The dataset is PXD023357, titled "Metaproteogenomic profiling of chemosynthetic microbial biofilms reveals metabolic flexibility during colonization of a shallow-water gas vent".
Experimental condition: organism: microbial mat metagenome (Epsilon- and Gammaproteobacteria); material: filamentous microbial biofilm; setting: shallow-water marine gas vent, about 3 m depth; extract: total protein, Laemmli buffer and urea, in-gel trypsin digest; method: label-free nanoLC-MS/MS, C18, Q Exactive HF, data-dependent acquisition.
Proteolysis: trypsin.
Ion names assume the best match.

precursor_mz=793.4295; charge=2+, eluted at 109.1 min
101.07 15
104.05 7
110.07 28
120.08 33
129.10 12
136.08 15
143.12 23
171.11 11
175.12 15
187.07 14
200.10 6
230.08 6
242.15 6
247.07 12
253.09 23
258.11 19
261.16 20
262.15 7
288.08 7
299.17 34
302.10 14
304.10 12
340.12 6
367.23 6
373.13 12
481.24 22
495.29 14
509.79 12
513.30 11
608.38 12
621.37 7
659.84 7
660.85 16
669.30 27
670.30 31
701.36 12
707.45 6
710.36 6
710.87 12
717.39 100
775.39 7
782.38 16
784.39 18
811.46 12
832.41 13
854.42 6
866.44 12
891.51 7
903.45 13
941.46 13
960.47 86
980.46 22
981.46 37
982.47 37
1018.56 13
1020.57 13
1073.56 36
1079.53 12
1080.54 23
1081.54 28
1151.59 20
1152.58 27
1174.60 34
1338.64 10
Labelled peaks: {"101.07": "Imm-Q", "143.12": "a2", "171.11": "b2", "175.12": "y1", "242.15": "int. IGA", "262.15": "y2", "299.17": "b3", "495.29": "b5-H2O", "513.30": "b5", "608.38": "b6-H2O", "717.39": "y7", "832.41": "y8", "903.45": "y9", "960.47": "y10", "1073.56": "y11", "1174.60": "y12"}
Proposed sequence: GLQLTIGADPTGTVSR (confidence 0.99)
Formula: C67H116N20O24; Mass error: -1.7 ppm; Intensity explained: 37%; Cleavages seen: 10 of 15; Precursor neutral mass: 1584.844 Da; Stretches of unproven order: G1-L2, P10-V14